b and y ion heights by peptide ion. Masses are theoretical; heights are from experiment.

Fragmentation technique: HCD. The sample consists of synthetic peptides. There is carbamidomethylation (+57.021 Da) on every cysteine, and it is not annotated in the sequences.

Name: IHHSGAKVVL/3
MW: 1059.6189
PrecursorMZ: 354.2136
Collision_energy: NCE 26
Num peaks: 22
132.1019 83 y1
194.6082 9 b3^2+
231.1703 34 y2
238.1242 4 b4^2+
251.1503 56 b2
266.6350 6 b5^2+
302.1535 3 b6^2+
366.2010 44 b7^2+
388.2092 37 b3
405.7452 34 y8^2+
415.7352 69 b8^2+
458.3337 6 y4
465.2694 53 b9^2+
474.2747 100 y9^2+
529.3708 4 y5
532.2626 4 b5
586.3923 7 y6
603.2997 29 b6
673.4243 19 y7
731.3947 26 b7
810.4832 8 y8
830.4631 8 b8

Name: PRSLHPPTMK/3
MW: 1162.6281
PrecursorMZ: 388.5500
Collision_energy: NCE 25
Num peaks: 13
147.1128 21 y1
278.1533 6 y2
287.1569 100 y5^2+
296.1717 36 b5^2+
341.1932 3 b3
344.6981 8 b6^2+
443.7483 24 b8^2+
454.2773 18 b4
476.2537 27 y4
509.2686 14 b9^2+
533.7949 3 y9^2+
573.3065 55 y5
591.3362 78 b5

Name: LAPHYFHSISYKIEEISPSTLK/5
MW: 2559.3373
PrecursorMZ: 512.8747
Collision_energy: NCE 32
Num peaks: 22
147.1128 31 y1
185.1284 28 b2
260.1969 19 y2
273.1683 47 y5^2+
316.6843 7 y6^2+
361.2445 20 y3
433.7190 11 b7^2+
448.2766 48 y4
477.2350 8 b8^2+
533.7771 5 b9^2+
545.3293 100 y5
577.2931 6 b10^2+
582.3035 8 b5
605.9737 7 b15^3+
632.3614 27 y6
643.6683 5 b16^3+
658.8248 6 b11^2+
722.8723 8 b12^2+
779.4142 9 b13^2+
866.4308 4 b7
908.4568 5 b15^2+
1003.5306 5 y9

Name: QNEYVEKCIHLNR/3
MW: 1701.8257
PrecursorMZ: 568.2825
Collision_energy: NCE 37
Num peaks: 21
175.1190 31 y1
243.1088 8 b2
270.1561 19 y4^2+
289.1619 20 y2
326.6981 3 y5^2+
372.1514 3 b3
402.2459 49 y3
406.7134 13 y6^2+
470.7609 29 y7^2+
535.2822 22 y8^2+
539.3049 100 y4
584.8164 23 y9^2+
652.3889 42 y5
666.3481 13 y10^2+
730.8694 5 y11^2+
787.8908 4 y12^2+
812.4196 79 y6
940.5145 24 y7
1069.5571 24 y8
1168.6255 5 y9
1331.6888 3 y10

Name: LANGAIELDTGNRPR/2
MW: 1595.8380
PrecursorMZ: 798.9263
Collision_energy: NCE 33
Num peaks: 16
175.1190 29 y1
185.1284 7 b2
272.1717 27 y2
356.1928 10 b4
427.2299 21 b5
464.7516 12 y8^2+
540.3140 6 b6
649.8442 9 y12^2+
700.3849 100 y6
706.8657 38 y13^2+
742.3842 9 y14^2+
815.4119 9 y7
897.4677 8 b9
928.4959 10 y8
1057.5385 23 y9
1170.6226 7 y10

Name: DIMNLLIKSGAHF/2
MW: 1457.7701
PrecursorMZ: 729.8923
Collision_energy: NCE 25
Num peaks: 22
166.0863 46 y1
229.1183 44 b2
303.1452 34 y2
360.1588 22 b3
431.2037 9 y4
474.2017 36 b4
518.2358 31 y5
550.3166 27 y10^2+
587.2858 53 b5
615.8368 89 y11^2+
646.3307 61 y6
647.3528 100 b12^2+
672.3788 20 y12^2+
700.3698 30 b6
759.4148 66 y7
813.4539 14 b7
872.4988 72 y8
985.5829 26 y9
1028.5809 9 b9
1099.6259 16 y10
1156.6394 15 b11
1230.6664 12 y11

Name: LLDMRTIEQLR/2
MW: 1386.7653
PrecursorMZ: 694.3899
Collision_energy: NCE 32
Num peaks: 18
175.1190 11 y1
227.1754 3 b2
288.2030 1 y2
342.2024 4 b3
416.2616 7 y3
458.2722 1 y7^2+
523.7924 100 y8^2+
545.3042 3 y4
550.7921 1 b9^2+
581.3058 5 y9^2+
629.3439 3 b5
637.8479 1 y10^2+
658.3882 3 y5
759.4359 8 y6
843.4757 2 b7
972.5182 7 b8
1100.5769 4 b9
1213.6609 4 b10

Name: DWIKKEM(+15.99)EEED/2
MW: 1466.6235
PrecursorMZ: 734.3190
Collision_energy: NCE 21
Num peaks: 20
263.0874 5 y2
302.1135 45 b2
392.1300 5 y3
415.1976 16 b3
521.1725 4 y4
538.7577 6 b8^2+
583.7659 25 y9^2+
603.2790 36 b9^2+
667.8003 100 b10^2+
668.2079 4 y5
671.3875 5 b5
676.8055 84 y10^2+
797.2505 4 y6
800.4301 5 b6
925.3455 15 y7
947.4655 4 b7
1053.4404 16 y8
1076.5081 6 b8
1166.5245 7 y9
1205.5507 5 b9

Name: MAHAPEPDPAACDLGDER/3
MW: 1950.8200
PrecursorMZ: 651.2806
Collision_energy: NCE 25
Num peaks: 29
175.1190 4 y1
304.1616 23 y2
340.1438 7 b3
411.1809 23 b4
419.1885 3 y3
425.1816 13 b8^2+
432.6794 16 y7^2+
468.1980 15 y8^2+
473.7080 48 b9^2+
476.2100 32 y4
509.2266 41 b10^2+
544.7451 26 b11^2+
552.2429 100 y10^2+
589.2940 24 y5
624.7604 7 b12^2+
637.2762 29 b6
658.2828 10 y12^2+
682.2739 10 b13^2+
704.3210 31 y6
738.8159 3 b14^2+
806.8490 2 y15^2+
849.3560 63 b8
864.3516 61 y7
875.3785 2 y16^2+
935.3887 58 y8
1006.4258 9 y9
1017.4459 17 b10
1088.4829 16 b11
1103.4786 22 y10

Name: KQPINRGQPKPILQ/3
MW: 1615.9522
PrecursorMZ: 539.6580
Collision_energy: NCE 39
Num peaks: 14
147.0764 100 y1
257.1608 24 b2
260.1605 31 y2
461.7645 6 b8^2+
470.2973 21 y4
510.2909 5 b9^2+
518.8167 4 y9^2+
574.3384 5 b10^2+
680.9066 29 y12^2+
695.4450 4 y6
794.4631 4 b7
922.5217 5 b8
1019.5745 7 b9
1150.6691 4 y10

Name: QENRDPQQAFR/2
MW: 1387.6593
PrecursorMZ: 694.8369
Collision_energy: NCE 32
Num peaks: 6
175.1190 30 y1
498.7283 4 b8^2+
566.2863 41 y9^2+
643.2794 82 b5
746.3944 100 y6
1214.5549 5 b10

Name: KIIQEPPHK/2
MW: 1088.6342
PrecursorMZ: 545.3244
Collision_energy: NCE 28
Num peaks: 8
147.1128 17 y1
242.1863 20 b2
424.7349 16 y7^2+
472.2716 22 b8^2+
478.2773 66 y4
612.3715 25 b5
848.4625 100 y7
961.5466 47 y8

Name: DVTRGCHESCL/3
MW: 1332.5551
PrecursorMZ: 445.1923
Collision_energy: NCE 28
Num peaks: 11
132.1019 50 y1
215.1026 14 b2
292.1326 6 y2
413.6849 23 b7^2+
472.2514 4 b4
478.2061 85 b8^2+
521.7222 100 b9^2+
560.2371 54 y9^2+
601.7375 56 b10^2+
689.3035 7 b6
826.3624 15 b7